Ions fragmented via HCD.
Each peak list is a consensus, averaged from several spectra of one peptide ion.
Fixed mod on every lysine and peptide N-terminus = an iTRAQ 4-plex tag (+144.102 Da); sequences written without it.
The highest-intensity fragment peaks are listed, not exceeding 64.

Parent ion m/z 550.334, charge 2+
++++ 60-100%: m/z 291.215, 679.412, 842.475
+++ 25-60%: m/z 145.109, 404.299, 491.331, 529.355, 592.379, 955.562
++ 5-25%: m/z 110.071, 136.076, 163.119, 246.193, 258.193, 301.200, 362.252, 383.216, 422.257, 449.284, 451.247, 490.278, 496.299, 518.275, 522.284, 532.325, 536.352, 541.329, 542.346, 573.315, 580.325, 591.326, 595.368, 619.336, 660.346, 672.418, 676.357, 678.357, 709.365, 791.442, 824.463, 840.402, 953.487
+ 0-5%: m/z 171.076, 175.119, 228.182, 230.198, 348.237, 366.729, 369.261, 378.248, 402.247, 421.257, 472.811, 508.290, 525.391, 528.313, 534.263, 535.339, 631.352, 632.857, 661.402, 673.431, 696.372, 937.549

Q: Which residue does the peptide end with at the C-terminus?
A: Lysine, K.

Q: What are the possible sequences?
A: IYSTSLK (firm, 99%)

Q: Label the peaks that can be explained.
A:
* 842.475 = y6
* 291.215 = y1
* 679.412 = y5
* 491.331 = y3
* 592.379 = y4
* 404.299 = y2
* 145.109 = cleaved tag
* 541.329 = p-H2O^2+
* 490.278 = b3-H2O
* 678.357 = b5-H2O
* 824.463 = y6-H2O
* 791.442 = b6-H2O
* 258.193 = b1
* 136.076 = immonium Y
* 591.326 = b4-H2O
* 230.198 = a1
* 661.402 = y5-H2O
* 508.290 = b3
* 421.257 = b2
* 696.372 = b5

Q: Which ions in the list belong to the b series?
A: b1, b2, b3 and b5.

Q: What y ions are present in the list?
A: y1, y2, y3, y4, y5 and y6.

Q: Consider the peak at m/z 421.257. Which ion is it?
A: mz=421.257; ion=b2; description=the first 2 residues (IY), charge 1+